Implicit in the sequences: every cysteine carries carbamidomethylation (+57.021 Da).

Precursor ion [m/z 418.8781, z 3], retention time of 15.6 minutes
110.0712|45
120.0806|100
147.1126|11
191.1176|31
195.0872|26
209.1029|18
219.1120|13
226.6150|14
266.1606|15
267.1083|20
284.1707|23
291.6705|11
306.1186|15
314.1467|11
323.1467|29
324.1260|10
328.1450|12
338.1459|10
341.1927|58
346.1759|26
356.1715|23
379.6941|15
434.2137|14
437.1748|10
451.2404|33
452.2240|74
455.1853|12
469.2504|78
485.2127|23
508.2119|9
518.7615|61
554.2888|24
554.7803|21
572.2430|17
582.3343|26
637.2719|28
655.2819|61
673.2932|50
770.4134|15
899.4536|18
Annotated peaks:
| m/z | ion |
|---|---|
| 147.1126 | y1 |
| 284.1707 | y2 |
| 341.1927 | y3 |
| 469.2504 | y4 |
| 582.3343 | y5 |
| 291.6705 | y5^2+ |
| 770.4134 | y7 |
| 899.4536 | y8 |
| 518.7615 | y9^2+ |
| 346.1759 | y9^3+ |
| 219.1120 | b2 |
| 356.1715 | b3 |
| 485.2127 | b4 |
| 572.2430 | b5 |
| 673.2932 | b6 |
| 266.1606 | y2-H2O |
| 451.2404 | y4-H2O |
| 452.2240 | y4-NH3 |
| 226.6150 | y4-NH3^2+ |
| 655.2819 | b6-H2O |
| 328.1450 | b6-H2O^2+ |
| 191.1176 | a2 |
| 195.0872 | GH internal |
| 209.1029 | AH internal |
| 267.1083 | HE internal |
| 323.1467 | QGH internal |
| 338.1459 | AHE internal |
| 455.1853 | HEST internal |
| 110.0712 | H immonium |
| 120.0806 | F immonium |
Possible peptides:
#1 FAHESTLQGHK (prob. 0.99)
Precursor mass error: -2.2 ppm
Neutral mass: 1253.612 Da
Order taken from the database: F1-A2

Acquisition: Sample conditions: run type: standard. Method used for fragmentation: HCD. These are synthetic peptides, not a digest.